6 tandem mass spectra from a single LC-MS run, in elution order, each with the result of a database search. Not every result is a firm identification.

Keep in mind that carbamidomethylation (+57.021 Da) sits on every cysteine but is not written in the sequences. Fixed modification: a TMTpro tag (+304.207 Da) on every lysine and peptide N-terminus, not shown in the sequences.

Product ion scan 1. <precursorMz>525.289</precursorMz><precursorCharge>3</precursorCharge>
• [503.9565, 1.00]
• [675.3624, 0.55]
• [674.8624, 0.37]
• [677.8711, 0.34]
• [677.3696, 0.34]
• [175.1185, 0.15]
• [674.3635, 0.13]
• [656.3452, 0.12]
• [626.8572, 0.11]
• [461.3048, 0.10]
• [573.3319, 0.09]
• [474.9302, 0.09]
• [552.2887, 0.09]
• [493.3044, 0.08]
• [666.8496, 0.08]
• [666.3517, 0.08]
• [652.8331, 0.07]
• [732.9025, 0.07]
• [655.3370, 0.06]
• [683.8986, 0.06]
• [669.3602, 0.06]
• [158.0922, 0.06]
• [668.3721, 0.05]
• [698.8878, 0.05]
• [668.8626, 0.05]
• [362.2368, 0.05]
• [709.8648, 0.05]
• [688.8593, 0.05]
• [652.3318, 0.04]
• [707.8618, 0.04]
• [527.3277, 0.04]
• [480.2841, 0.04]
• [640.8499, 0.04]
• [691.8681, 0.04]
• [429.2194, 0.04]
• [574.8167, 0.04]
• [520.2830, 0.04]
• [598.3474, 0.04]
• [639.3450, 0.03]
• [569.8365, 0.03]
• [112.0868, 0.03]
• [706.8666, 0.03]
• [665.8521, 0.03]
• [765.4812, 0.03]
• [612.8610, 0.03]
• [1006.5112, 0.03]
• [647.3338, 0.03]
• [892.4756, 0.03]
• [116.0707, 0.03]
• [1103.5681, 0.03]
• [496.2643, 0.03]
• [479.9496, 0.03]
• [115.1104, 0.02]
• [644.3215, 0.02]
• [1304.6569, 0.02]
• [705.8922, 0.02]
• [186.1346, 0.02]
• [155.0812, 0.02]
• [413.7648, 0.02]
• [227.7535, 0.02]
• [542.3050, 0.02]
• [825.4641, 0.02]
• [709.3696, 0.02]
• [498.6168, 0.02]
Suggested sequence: GPGGPR(me2)GGLGGGM(ox)R
ID confidence: outside chance
Other contenders: none
Fragment ions:
• [503.9565, 1.00] "prec-CH4SO+++"
• [675.3624, 0.55] "unknown"
• [674.8624, 0.37] "unknown"
• [677.8711, 0.34] "unknown"
• [677.3696, 0.34] "unknown"
• [175.1185, 0.15] "y1"
• [674.3635, 0.13] "unknown"
• [656.3452, 0.12] "y8-CH4SO"
• [626.8572, 0.11] "b12++"
• [461.3048, 0.10] "unknown"
• [573.3319, 0.09] "b4"
• [474.9302, 0.09] "unknown"
• [552.2887, 0.09] "unknown"
• [493.3044, 0.08] "unknown"
• [666.8496, 0.08] "unknown"
• [666.3517, 0.08] "unknown"
• [652.8331, 0.07] "unknown"
• [732.9025, 0.07] "unknown"
• [655.3370, 0.06] "unknown"
• [683.8986, 0.06] "unknown"
• [669.3602, 0.06] "unknown"
• [158.0922, 0.06] "y1-NH3"
• [668.3721, 0.05] "unknown"
• [698.8878, 0.05] "unknown"
• [668.8626, 0.05] "unknown"
• [362.2368, 0.05] "b1"
• [709.8648, 0.05] "unknown"
• [688.8593, 0.05] "unknown"
• [652.3318, 0.04] "unknown"
• [707.8618, 0.04] "unknown"
• [527.3277, 0.04] "unknown"
• [480.2841, 0.04] "unknown"
• [640.8499, 0.04] "unknown"
• [691.8681, 0.04] "b13-NH3++"
• [429.2194, 0.04] "y5-CH4SO"
• [574.8167, 0.04] "unknown"
• [520.2830, 0.04] "unknown"
• [598.3474, 0.04] "b11++"
• [639.3450, 0.03] "unknown"
• [569.8365, 0.03] "b10++"
• [112.0868, 0.03] "imm(R-NH3)"
• [706.8666, 0.03] "unknown"
• [665.8521, 0.03] "unknown"
• [765.4812, 0.03] "unknown"
• [612.8610, 0.03] "unknown"
• [1006.5112, 0.03] "unknown"
• [647.3338, 0.03] "unknown"
• [892.4756, 0.03] "unknown"
• [116.0707, 0.03] "unknown"
• [1103.5681, 0.03] "unknown"
• [496.2643, 0.03] "unknown"
• [479.9496, 0.03] "unknown"
• [115.1104, 0.02] "unknown"
• [644.3215, 0.02] "unknown"
• [1304.6569, 0.02] "unknown"
• [705.8922, 0.02] "unknown"
• [186.1346, 0.02] "unknown"
• [155.0812, 0.02] "unknown"
• [413.7648, 0.02] "unknown"
• [227.7535, 0.02] "unknown"
• [542.3050, 0.02] "y6-CH4SO"
• [825.4641, 0.02] "unknown"
• [709.3696, 0.02] "unknown"
• [498.6168, 0.02] "unknown"

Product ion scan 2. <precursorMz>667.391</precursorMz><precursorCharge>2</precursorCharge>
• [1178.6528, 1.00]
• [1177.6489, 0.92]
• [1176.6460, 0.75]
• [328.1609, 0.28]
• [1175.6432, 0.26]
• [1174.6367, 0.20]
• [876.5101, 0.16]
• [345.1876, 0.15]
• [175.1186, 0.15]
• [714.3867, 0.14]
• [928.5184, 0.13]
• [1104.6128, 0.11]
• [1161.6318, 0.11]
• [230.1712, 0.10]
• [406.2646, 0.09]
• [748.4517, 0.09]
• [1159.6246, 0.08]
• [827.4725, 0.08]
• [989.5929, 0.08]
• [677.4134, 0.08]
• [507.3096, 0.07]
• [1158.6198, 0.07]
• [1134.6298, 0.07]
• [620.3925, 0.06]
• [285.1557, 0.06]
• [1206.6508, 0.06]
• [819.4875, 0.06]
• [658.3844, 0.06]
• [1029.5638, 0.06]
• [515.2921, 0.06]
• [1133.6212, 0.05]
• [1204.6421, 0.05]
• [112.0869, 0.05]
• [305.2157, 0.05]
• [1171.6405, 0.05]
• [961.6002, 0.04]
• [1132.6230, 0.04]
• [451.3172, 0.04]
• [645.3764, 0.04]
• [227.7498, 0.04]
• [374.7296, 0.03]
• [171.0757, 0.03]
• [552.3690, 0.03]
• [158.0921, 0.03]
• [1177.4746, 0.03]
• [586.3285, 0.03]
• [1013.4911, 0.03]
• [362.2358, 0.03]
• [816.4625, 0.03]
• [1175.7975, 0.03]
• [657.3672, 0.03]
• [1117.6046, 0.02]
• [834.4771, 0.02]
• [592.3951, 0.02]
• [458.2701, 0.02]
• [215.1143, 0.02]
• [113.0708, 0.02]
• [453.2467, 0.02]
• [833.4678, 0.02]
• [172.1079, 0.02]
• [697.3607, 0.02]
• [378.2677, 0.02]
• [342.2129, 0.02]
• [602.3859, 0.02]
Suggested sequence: TTIGAAGLP(ox)GR
ID confidence: favoured
Other contenders: none
Fragment ions:
• [1178.6528, 1.00] "unknown"
• [1177.6489, 0.92] "unknown"
• [1176.6460, 0.75] "unknown"
• [328.1609, 0.28] "y3-NH3"
• [1175.6432, 0.26] "unknown"
• [1174.6367, 0.20] "unknown"
• [876.5101, 0.16] "b7"
• [345.1876, 0.15] "y3"
• [175.1186, 0.15] "y1"
• [714.3867, 0.14] "y8"
• [928.5184, 0.13] "y10"
• [1104.6128, 0.11] "unknown"
• [1161.6318, 0.11] "unknown"
• [230.1712, 0.10] "unknown"
• [406.2646, 0.09] "b1"
• [748.4517, 0.09] "b5"
• [1159.6246, 0.08] "unknown"
• [827.4725, 0.08] "y9"
• [989.5929, 0.08] "b8"
• [677.4134, 0.08] "b4"
• [507.3096, 0.07] "b2"
• [1158.6198, 0.07] "unknown"
• [1134.6298, 0.07] "unknown"
• [620.3925, 0.06] "b3"
• [285.1557, 0.06] "y6-NH3++"
• [1206.6508, 0.06] "unknown"
• [819.4875, 0.06] "b6"
• [658.3844, 0.06] "prec-H2O++"
• [1029.5638, 0.06] "unknown"
• [515.2921, 0.06] "y5"
• [1133.6212, 0.05] "unknown"
• [1204.6421, 0.05] "unknown"
• [112.0869, 0.05] "imm(R-NH3)"
• [305.2157, 0.05] "whole tag"
• [1171.6405, 0.05] "unknown"
• [961.6002, 0.04] "a8"
• [1132.6230, 0.04] "unknown"
• [451.3172, 0.04] "unknown"
• [645.3764, 0.04] "unknown"
• [227.7498, 0.04] "unknown"
• [374.7296, 0.03] "unknown"
• [171.0757, 0.03] "unknown"
• [552.3690, 0.03] "unknown"
• [158.0921, 0.03] "y1-NH3"
• [1177.4746, 0.03] "unknown"
• [586.3285, 0.03] "y6"
• [1013.4911, 0.03] "unknown"
• [362.2358, 0.03] "unknown"
• [816.4625, 0.03] "unknown"
• [1175.7975, 0.03] "unknown"
• [657.3672, 0.03] "y7"
• [1117.6046, 0.02] "unknown"
• [834.4771, 0.02] "unknown"
• [592.3951, 0.02] "a3"
• [458.2701, 0.02] "y4"
• [215.1143, 0.02] "y2-NH3"
• [113.0708, 0.02] "unknown"
• [453.2467, 0.02] "unknown"
• [833.4678, 0.02] "unknown"
• [172.1079, 0.02] "unknown"
• [697.3607, 0.02] "y8-NH3"
• [378.2677, 0.02] "a1"
• [342.2129, 0.02] "unknown"
• [602.3859, 0.02] "b3-H2O"

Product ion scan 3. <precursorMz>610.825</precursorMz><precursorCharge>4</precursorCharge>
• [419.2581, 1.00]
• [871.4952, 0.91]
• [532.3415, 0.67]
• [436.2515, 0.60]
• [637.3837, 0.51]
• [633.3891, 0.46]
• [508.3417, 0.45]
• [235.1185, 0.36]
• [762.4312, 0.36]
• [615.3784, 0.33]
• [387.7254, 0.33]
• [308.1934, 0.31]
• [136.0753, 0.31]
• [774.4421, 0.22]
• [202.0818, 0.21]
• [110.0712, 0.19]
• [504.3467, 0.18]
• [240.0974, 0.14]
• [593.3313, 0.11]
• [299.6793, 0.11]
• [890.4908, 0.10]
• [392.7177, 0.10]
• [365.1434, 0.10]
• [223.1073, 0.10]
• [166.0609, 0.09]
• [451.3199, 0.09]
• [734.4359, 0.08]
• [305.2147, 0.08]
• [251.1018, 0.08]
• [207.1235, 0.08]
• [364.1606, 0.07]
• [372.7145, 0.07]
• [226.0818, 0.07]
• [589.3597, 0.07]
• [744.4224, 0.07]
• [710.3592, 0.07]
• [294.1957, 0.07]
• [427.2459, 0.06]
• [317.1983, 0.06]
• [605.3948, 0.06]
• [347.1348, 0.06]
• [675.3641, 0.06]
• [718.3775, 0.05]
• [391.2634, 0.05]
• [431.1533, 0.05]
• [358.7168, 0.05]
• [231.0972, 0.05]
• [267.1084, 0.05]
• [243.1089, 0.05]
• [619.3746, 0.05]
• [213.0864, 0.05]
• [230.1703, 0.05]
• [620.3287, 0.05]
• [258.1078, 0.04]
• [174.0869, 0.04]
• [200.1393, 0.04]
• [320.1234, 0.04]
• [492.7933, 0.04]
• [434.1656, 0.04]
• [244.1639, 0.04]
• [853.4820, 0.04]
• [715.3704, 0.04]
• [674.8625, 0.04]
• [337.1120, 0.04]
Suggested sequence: NLTEQNSYSNIPHEGK at M+1
ID confidence: secure
Other contenders: none
Matched intensity: 86%; Cleavages seen: 14 of 15; Order not shown by the fragments: S9-N10
Fragment ions:
• [419.2581, 1.00] "b1"
• [871.4952, 0.91] "y5"
• [532.3415, 0.67] "b2"
• [436.2515, 0.60] "y5++"
• [637.3837, 0.51] "y3"
• [633.3891, 0.46] "b3"
• [508.3417, 0.45] "y2"
• [235.1185, 0.36] "internal PH"
• [762.4312, 0.36] "b4"
• [615.3784, 0.33] "b3-H2O"
• [387.7254, 0.33] "y4++"
• [308.1934, 0.31] "unknown"
• [136.0753, 0.31] "imm(Y)"
• [774.4421, 0.22] "y4"
• [202.0818, 0.21] "internal NS"
• [110.0712, 0.19] "imm(H)"
• [504.3467, 0.18] "a2"
• [240.0974, 0.14] "internal EQ-H2O"
• [593.3313, 0.11] "y8++"
• [299.6793, 0.11] "unknown"
• [890.4908, 0.10] "b5"
• [392.7177, 0.10] "unknown"
• [365.1434, 0.10] "internal NSY"
• [223.1073, 0.10] "internal SY-CO"
• [166.0609, 0.09] "unknown"
• [451.3199, 0.09] "y1"
• [734.4359, 0.08] "a4"
• [305.2147, 0.08] "whole tag"
• [251.1018, 0.08] "internal SY"
• [207.1235, 0.08] "internal PH-CO"
• [364.1606, 0.07] "internal PHE"
• [372.7145, 0.07] "unknown"
• [226.0818, 0.07] "unknown"
• [589.3597, 0.07] "unknown"
• [744.4224, 0.07] "b4-H2O"
• [710.3592, 0.07] "unknown"
• [294.1957, 0.07] "unknown"
• [427.2459, 0.06] "y5-H2O++"
• [317.1983, 0.06] "unknown"
• [605.3948, 0.06] "a3"
• [347.1348, 0.06] "internal NSY-H2O"
• [675.3641, 0.06] "y9++ M+1"
• [718.3775, 0.05] "y10++"
• [391.2634, 0.05] "a1"
• [431.1533, 0.05] "unknown"
• [358.7168, 0.05] "unknown"
• [231.0972, 0.05] "internal TE"
• [267.1084, 0.05] "internal HE"
• [243.1089, 0.05] "internal QN"
• [619.3746, 0.05] "y3-H2O"
• [213.0864, 0.05] "internal TE-H2O"
• [230.1703, 0.05] "unknown"
• [620.3287, 0.05] "unknown"
• [258.1078, 0.04] "internal EQ"
• [174.0869, 0.04] "internal NS-CO"
• [200.1393, 0.04] "unknown"
• [320.1234, 0.04] "unknown"
• [492.7933, 0.04] "y6++"
• [434.1656, 0.04] "unknown"
• [244.1639, 0.04] "unknown"
• [853.4820, 0.04] "y5-H2O"
• [715.3704, 0.04] "unknown"
• [674.8625, 0.04] "y9++"
• [337.1120, 0.04] "unknown"

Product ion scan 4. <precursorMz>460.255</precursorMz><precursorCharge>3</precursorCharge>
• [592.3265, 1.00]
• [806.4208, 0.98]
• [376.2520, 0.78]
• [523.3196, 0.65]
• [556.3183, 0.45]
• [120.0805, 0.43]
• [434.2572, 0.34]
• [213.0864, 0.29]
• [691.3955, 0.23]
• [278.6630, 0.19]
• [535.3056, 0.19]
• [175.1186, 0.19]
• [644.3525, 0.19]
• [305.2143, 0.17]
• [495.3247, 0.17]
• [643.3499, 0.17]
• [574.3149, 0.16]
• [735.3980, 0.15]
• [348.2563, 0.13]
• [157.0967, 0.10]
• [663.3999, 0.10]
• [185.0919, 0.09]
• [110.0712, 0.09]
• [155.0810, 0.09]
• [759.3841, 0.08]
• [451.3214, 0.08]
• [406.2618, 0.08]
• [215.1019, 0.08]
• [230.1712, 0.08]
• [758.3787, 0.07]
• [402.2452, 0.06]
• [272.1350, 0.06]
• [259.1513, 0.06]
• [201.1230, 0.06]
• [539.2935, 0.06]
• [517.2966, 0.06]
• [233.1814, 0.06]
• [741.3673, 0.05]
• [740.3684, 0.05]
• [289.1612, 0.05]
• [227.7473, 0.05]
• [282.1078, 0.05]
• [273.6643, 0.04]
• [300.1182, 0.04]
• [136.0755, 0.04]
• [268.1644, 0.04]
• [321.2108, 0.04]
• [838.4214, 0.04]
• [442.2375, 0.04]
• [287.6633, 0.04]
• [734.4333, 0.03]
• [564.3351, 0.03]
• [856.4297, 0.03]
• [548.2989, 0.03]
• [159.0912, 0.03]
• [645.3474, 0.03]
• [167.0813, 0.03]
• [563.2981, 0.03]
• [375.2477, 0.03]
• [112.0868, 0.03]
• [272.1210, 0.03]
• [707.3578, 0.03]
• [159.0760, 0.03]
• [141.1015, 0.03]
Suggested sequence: AFPDSPGLNR at M+1
ID confidence: secure
Other contenders: none
Matched intensity: 54%; Cleavages seen: 8 of 9; Order not shown by the fragments: P6-G7
Fragment ions:
• [592.3265, 1.00] "unknown"
• [806.4208, 0.98] "unknown"
• [376.2520, 0.78] "b1"
• [523.3196, 0.65] "b2"
• [556.3183, 0.45] "y5"
• [120.0805, 0.43] "imm(F)"
• [434.2572, 0.34] "unknown"
• [213.0864, 0.29] "internal PD"
• [691.3955, 0.23] "unknown"
• [278.6630, 0.19] "y5++"
• [535.3056, 0.19] "unknown"
• [175.1186, 0.19] "y1"
• [644.3525, 0.19] "y6 M+1"
• [305.2143, 0.17] "whole tag"
• [495.3247, 0.17] "a2"
• [643.3499, 0.17] "y6"
• [574.3149, 0.16] "unknown"
• [735.3980, 0.15] "b4"
• [348.2563, 0.13] "a1"
• [157.0967, 0.10] "internal SP-CO"
• [663.3999, 0.10] "unknown"
• [185.0919, 0.09] "internal SP"
• [110.0712, 0.09] "unknown"
• [155.0810, 0.09] "internal PG"
• [759.3841, 0.08] "y7 M+1"
• [451.3214, 0.08] "unknown"
• [406.2618, 0.08] "unknown"
• [215.1019, 0.08] "unknown"
• [230.1712, 0.08] "unknown"
• [758.3787, 0.07] "y7"
• [402.2452, 0.06] "y3"
• [272.1350, 0.06] "y2-NH3"
• [259.1513, 0.06] "unknown"
• [201.1230, 0.06] "unknown"
• [539.2935, 0.06] "y5-NH3"
• [517.2966, 0.06] "unknown"
• [233.1814, 0.06] "unknown"
• [741.3673, 0.05] "y7-H2O M+1"
• [740.3684, 0.05] "y7-H2O"
• [289.1612, 0.05] "y2"
• [227.7473, 0.05] "unknown"
• [282.1078, 0.05] "internal PDS-H2O"
• [273.6643, 0.04] "unknown"
• [300.1182, 0.04] "internal PDS"
• [136.0755, 0.04] "unknown"
• [268.1644, 0.04] "internal PGL"
• [321.2108, 0.04] "unknown"
• [838.4214, 0.04] "unknown"
• [442.2375, 0.04] "y4-NH3"
• [287.6633, 0.04] "unknown"
• [734.4333, 0.03] "unknown"
• [564.3351, 0.03] "unknown"
• [856.4297, 0.03] "unknown"
• [548.2989, 0.03] "unknown"
• [159.0912, 0.03] "unknown"
• [645.3474, 0.03] "unknown"
• [167.0813, 0.03] "internal SP-H2O"
• [563.2981, 0.03] "unknown"
• [375.2477, 0.03] "unknown"
• [112.0868, 0.03] "imm(R-NH3)"
• [272.1210, 0.03] "unknown"
• [707.3578, 0.03] "unknown"
• [159.0760, 0.03] "unknown"
• [141.1015, 0.03] "unknown"

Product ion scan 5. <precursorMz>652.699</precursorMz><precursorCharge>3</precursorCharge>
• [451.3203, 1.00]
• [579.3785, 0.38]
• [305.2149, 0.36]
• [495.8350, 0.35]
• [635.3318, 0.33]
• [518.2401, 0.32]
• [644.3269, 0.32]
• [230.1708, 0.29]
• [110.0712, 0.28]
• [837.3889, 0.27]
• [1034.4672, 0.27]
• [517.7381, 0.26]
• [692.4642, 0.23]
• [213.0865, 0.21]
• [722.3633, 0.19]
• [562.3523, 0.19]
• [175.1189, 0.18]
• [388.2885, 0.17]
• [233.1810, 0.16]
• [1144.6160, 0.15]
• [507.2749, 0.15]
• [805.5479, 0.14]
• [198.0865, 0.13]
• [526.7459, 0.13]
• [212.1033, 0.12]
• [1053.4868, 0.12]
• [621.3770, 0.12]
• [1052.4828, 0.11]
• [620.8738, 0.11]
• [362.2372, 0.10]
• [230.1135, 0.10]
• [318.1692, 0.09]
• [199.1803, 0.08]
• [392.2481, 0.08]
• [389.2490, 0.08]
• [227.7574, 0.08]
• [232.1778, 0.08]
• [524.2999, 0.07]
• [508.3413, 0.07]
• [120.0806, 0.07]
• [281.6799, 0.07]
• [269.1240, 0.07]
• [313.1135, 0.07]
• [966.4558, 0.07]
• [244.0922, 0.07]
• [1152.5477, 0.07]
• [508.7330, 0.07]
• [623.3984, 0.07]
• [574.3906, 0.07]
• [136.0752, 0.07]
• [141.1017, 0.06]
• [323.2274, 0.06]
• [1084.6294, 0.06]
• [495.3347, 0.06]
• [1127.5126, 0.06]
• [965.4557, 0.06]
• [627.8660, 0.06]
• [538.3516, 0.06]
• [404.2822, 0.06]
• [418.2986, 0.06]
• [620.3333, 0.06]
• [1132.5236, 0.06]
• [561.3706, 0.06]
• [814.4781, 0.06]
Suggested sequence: SDQSDQSVLIQK
ID confidence: secure
Other contenders: none
Matched intensity: 43%; Cleavages seen: 11 of 11; Order not shown by the fragments: none
Fragment ions:
• [451.3203, 1.00] "y1"
• [579.3785, 0.38] "y2"
• [305.2149, 0.36] "whole tag"
• [495.8350, 0.35] "unknown"
• [635.3318, 0.33] "b3"
• [518.2401, 0.32] "unknown"
• [644.3269, 0.32] "unknown"
• [230.1708, 0.29] "unknown"
• [110.0712, 0.28] "unknown"
• [837.3889, 0.27] "b5"
• [1034.4672, 0.27] "b7-H2O"
• [517.7381, 0.26] "unknown"
• [692.4642, 0.23] "y3"
• [213.0865, 0.21] "unknown"
• [722.3633, 0.19] "b4"
• [562.3523, 0.19] "y2-NH3"
• [175.1189, 0.18] "unknown"
• [388.2885, 0.17] "unknown"
• [233.1810, 0.16] "unknown"
• [1144.6160, 0.15] "unknown"
• [507.2749, 0.15] "b2"
• [805.5479, 0.14] "y4"
• [198.0865, 0.13] "unknown"
• [526.7459, 0.13] "unknown"
• [212.1033, 0.12] "unknown"
• [1053.4868, 0.12] "b7 M+1"
• [621.3770, 0.12] "unknown"
• [1052.4828, 0.11] "b7"
• [620.8738, 0.11] "unknown"
• [362.2372, 0.10] "unknown"
• [230.1135, 0.10] "unknown"
• [318.1692, 0.09] "unknown"
• [199.1803, 0.08] "unknown"
• [392.2481, 0.08] "b1"
• [389.2490, 0.08] "unknown"
• [227.7574, 0.08] "unknown"
• [232.1778, 0.08] "unknown"
• [524.2999, 0.07] "unknown"
• [508.3413, 0.07] "unknown"
• [120.0806, 0.07] "unknown"
• [281.6799, 0.07] "y2-NH3++"
• [269.1240, 0.07] "unknown"
• [313.1135, 0.07] "unknown"
• [966.4558, 0.07] "b6 M+1"
• [244.0922, 0.07] "unknown"
• [1152.5477, 0.07] "unknown"
• [508.7330, 0.07] "unknown"
• [623.3984, 0.07] "unknown"
• [574.3906, 0.07] "unknown"
• [136.0752, 0.07] "unknown"
• [141.1017, 0.06] "unknown"
• [323.2274, 0.06] "unknown"
• [1084.6294, 0.06] "unknown"
• [495.3347, 0.06] "unknown"
• [1127.5126, 0.06] "unknown"
• [965.4557, 0.06] "b6"
• [627.8660, 0.06] "unknown"
• [538.3516, 0.06] "unknown"
• [404.2822, 0.06] "unknown"
• [418.2986, 0.06] "unknown"
• [620.3333, 0.06] "unknown"
• [1132.5236, 0.06] "unknown"
• [561.3706, 0.06] "y2-H2O"
• [814.4781, 0.06] "unknown"

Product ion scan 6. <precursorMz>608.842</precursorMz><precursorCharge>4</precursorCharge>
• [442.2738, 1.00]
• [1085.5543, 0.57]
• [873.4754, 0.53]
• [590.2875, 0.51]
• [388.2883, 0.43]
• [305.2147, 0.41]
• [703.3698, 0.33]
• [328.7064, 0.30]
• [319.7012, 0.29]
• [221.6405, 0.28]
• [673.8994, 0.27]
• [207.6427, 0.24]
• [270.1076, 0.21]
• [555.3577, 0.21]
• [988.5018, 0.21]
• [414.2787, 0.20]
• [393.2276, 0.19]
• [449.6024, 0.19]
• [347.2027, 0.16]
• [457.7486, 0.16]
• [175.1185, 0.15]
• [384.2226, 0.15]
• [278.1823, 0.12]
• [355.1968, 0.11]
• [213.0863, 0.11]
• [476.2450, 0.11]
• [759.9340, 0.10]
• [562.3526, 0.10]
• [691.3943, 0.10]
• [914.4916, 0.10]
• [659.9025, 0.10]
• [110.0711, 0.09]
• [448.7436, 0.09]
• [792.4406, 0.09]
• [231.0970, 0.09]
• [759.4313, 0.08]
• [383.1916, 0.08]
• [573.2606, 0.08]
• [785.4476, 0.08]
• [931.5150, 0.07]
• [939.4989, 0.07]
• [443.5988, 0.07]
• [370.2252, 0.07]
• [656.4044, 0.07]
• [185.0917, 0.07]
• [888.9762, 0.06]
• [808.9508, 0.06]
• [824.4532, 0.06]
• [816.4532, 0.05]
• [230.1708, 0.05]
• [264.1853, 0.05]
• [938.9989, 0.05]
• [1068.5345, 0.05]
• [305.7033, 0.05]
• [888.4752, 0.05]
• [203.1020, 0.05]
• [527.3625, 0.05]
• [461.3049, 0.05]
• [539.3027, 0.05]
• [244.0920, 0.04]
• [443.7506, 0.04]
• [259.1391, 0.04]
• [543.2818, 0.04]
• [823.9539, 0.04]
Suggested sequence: HLTEEKPDGLINEATR at M+1
ID confidence: secure
Other contenders: none
Matched intensity: 86%; Cleavages seen: 14 of 15; Order not shown by the fragments: A14-T15
Fragment ions:
• [442.2738, 1.00] "b1"
• [1085.5543, 0.57] "y10"
• [873.4754, 0.53] "y8"
• [590.2875, 0.51] "y5"
• [388.2883, 0.43] "unknown"
• [305.2147, 0.41] "whole tag"
• [703.3698, 0.33] "y6"
• [328.7064, 0.30] "b3++"
• [319.7012, 0.29] "b3-H2O++"
• [221.6405, 0.28] "b1++"
• [673.8994, 0.27] "b6++"
• [207.6427, 0.24] "unknown"
• [270.1076, 0.21] "internal PDG"
• [555.3577, 0.21] "b2"
• [988.5018, 0.21] "y9"
• [414.2787, 0.20] "a1"
• [393.2276, 0.19] "b4++"
• [449.6024, 0.19] "b6+++"
• [347.2027, 0.16] "y3"
• [457.7486, 0.16] "b5++"
• [175.1185, 0.15] "y1"
• [384.2226, 0.15] "b4-H2O++"
• [278.1823, 0.12] "b2++"
• [355.1968, 0.11] "unknown"
• [213.0863, 0.11] "internal PD"
• [476.2450, 0.11] "y4"
• [759.9340, 0.10] "y11++ M+1"
• [562.3526, 0.10] "internal EK"
• [691.3943, 0.10] "internal EEK"
• [914.4916, 0.10] "b5"
• [659.9025, 0.10] "unknown"
• [110.0711, 0.09] "imm(H)"
• [448.7436, 0.09] "b5-H2O++"
• [792.4406, 0.09] "internal TEEK"
• [231.0970, 0.09] "internal TE"
• [759.4313, 0.08] "y11++"
• [383.1916, 0.08] "internal PDGL"
• [573.2606, 0.08] "y5-NH3"
• [785.4476, 0.08] "b4"
• [931.5150, 0.07] "unknown"
• [939.4989, 0.07] "y14++ M+1"
• [443.5988, 0.07] "unknown"
• [370.2252, 0.07] "unknown"
• [656.4044, 0.07] "b3"
• [185.0917, 0.07] "internal PD-CO"
• [888.9762, 0.06] "y13++ M+1"
• [808.9508, 0.06] "unknown"
• [824.4532, 0.06] "y12++ M+1"
• [816.4532, 0.05] "y7"
• [230.1708, 0.05] "unknown"
• [264.1853, 0.05] "unknown"
• [938.9989, 0.05] "y14++"
• [1068.5345, 0.05] "y10-NH3"
• [305.7033, 0.05] "unknown"
• [888.4752, 0.05] "y13++"
• [203.1020, 0.05] "internal TE-CO"
• [527.3625, 0.05] "a2"
• [461.3049, 0.05] "unknown"
• [539.3027, 0.05] "b9+++"
• [244.0920, 0.04] "internal NE"
• [443.7506, 0.04] "unknown"
• [259.1391, 0.04] "y2-NH3"
• [543.2818, 0.04] "y10++"
• [823.9539, 0.04] "y12++"

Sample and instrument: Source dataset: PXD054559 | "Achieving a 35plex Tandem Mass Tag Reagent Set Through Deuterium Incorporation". Sample from Homo sapiens. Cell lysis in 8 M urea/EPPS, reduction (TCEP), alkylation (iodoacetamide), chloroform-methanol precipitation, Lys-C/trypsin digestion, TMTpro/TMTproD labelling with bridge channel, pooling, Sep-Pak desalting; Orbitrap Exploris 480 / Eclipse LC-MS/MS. Recorded for this sample: material: cells. Digestion was done with trypsin. MS2 fragmentation method: HCD.